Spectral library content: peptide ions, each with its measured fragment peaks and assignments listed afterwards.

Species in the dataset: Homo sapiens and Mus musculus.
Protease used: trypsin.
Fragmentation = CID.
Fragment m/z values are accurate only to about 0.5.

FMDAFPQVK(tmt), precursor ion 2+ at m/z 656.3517
* 334.08/0.024
* 350.82/0.020 <y4++>
* 366.21/0.033 <a3>
* 372.30/0.017
* 376.30/0.135 <y1>
* 394.18/0.063 <b3>
* 416.06/0.037
* 424.36/0.016
* 438.00/0.015
* 463.16/0.026
* 465.22/0.077 <b4>
* 475.40/0.023 <y2>
* 481.09/0.093
* 491.29/0.037
* 492.48/0.015
* 513.83/0.047
* 521.86/0.023
* 535.98/0.047
* 563.29/0.065
* 567.51/0.016
* 584.33/0.098 <a5>
* 594.23/0.065 <b5-H2O>
* 595.07/0.021 <b5-H2O isotope>
* 599.46/0.015
* 603.48/0.018
* 606.30/0.015
* 609.41/0.022
* 612.17/0.435 <b5>
* 612.98/0.032 <b5 isotope>
* 635.29/0.015
* 636.01/0.016
* 637.27/0.027
* 638.02/0.028
* 641.25/0.036
* 641.99/0.027
* 644.35/0.072
* 646.39/0.018
* 647.12/0.037
* 647.92/0.022
* 649.15/0.019
* 650.19/0.026
* 683.97/0.018
* 694.32/0.027
* 697.63/0.023
* 698.54/0.021
* 700.44/1.000 <y4>
* 701.45/0.055 <y4 isotope>
* 709.48/0.022
* 720.97/0.014
* 745.57/0.017
* 775.66/0.016
* 776.64/0.016
* 809.45/0.019
* 810.33/0.017
* 822.89/0.022
* 824.48/0.016
* 831.50/0.017
* 847.60/0.097 <y5>
* 895.10/0.033
* 918.54/0.030 <y6>
* 936.42/0.056 <b8>
* 941.57/0.017
* 1033.61/0.016
* 1042.37/0.019
Assignment confidence: secure, 99%

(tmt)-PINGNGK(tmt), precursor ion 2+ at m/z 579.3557
* 230.22/0.411
* 361.84/0.031
* 376.30/0.073 <y1>
* 407.23/0.024
* 412.32/0.201 <a2>
* 430.56/0.105
* 431.43/0.050
* 433.26/0.132 <y2>
* 440.26/0.235 <b2>
* 440.95/0.045
* 447.24/0.031
* 457.45/0.061
* 463.24/0.021
* 464.52/0.032
* 465.65/0.022
* 500.80/0.127
* 501.95/0.040
* 505.12/0.024
* 522.93/0.025
* 529.98/0.060
* 539.91/0.032
* 547.30/0.121 <y3>
* 548.04/0.062
* 554.36/0.161 <b3>
* 555.12/0.064
* 556.55/0.040
* 557.26/0.028
* 558.05/0.035
* 559.49/0.022
* 561.93/0.051
* 565.28/0.076
* 569.95/0.023
* 570.69/1.000 <precursor-H2O++>
* 604.35/0.192 <y4>
* 610.36/0.029
* 611.30/0.081 <b4>
* 640.76/0.024
* 653.49/0.036
* 655.04/0.024
* 701.34/0.056 <y5-NH3>
* 718.39/0.581 <y5>
* 725.40/0.104 <b5>
* 729.34/0.030
* 736.77/0.034
* 782.47/0.038 <b6>
* 799.63/0.029
* 800.36/0.102
* 801.34/0.024
* 831.35/0.139 <y6>
* 842.28/0.043
* 911.31/0.033
* 928.54/0.570
* 929.85/0.056
* 965.20/0.026
* 982.47/0.089
* 985.33/0.037
* 986.07/0.040
* 986.86/0.035
* 999.39/0.320
* 1000.59/0.722
* 1001.73/0.066
* 1002.54/0.500
* 1003.53/0.442
* 1013.66/0.025
Assignment confidence: secure, 99%